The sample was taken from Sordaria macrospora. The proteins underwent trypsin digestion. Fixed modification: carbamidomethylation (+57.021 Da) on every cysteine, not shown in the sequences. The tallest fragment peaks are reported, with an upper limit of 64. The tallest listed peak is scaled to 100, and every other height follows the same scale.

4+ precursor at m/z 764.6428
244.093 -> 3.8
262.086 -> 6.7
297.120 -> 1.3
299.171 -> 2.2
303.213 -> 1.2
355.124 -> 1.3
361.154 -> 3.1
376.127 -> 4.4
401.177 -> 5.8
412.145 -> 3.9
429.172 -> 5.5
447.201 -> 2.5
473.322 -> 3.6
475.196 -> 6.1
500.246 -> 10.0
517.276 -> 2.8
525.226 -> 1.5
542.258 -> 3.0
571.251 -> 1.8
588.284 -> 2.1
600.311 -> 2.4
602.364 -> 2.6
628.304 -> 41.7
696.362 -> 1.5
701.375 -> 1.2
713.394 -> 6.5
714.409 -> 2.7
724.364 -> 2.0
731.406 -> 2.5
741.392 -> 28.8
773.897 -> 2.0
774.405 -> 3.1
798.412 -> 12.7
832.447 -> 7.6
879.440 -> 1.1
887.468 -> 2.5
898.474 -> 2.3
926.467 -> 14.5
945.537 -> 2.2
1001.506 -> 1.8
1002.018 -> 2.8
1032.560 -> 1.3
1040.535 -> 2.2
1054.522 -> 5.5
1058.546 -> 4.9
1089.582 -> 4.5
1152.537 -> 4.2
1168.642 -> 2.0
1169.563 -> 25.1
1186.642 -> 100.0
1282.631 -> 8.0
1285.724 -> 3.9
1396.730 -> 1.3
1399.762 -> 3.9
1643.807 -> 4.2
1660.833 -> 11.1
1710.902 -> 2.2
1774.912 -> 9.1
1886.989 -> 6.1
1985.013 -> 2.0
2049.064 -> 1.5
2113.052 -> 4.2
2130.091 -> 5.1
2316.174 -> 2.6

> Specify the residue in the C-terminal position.
That is lysine (K).

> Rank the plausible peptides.
REDVQIGQQDLLNM[Oxidation]NVPGSITEEGIRK
Estimated probability: 0.99

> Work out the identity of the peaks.
1186.642 is y11, 628.304 is b5, 741.392 is b6, 1169.563 is b10, 926.467 is b8, 798.412 is b7, 1660.833 is y15, 500.246 is b4, 1282.631 is b11, 832.447 is y7, 262.086 is internal NM[Oxidation], 713.394 is y6-H2O, 1886.989 is y17, 475.196 is internal NM[Oxidation]NV, 401.177 is b3, 429.172 is internal GQQD, 1054.522 is b9, 2130.091 is y19, 1089.582 is y10, 376.127 is internal NM[Oxidation]N, 2113.052 is y19-NH3, 1152.537 is b10-NH3, 1643.807 is y15-NH3, 1399.762 is y13, 1285.724 is y12, 244.093 is internal QD, 473.322 is y4, 361.154 is internal M[Oxidation]NV, 774.405 is y14²⁺ isotope, 602.364 is y5, 731.406 is y6, 887.468 is y16²⁺, 600.311 is a5, 898.474 is a8, 945.537 is y8, 299.171 is internal QIG, 1168.642 is y11-H2O, 773.897 is y14²⁺, 724.364 is b6-NH3, 1985.013 is y18-NH3, 1001.506 is y18²⁺, 1032.560 is y9, 303.213 is y2

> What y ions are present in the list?
y2, y4, y5, y6, y7, y8, y9, y10, y11, y12, y13, y14, y15, y16, y17, y18 and y19.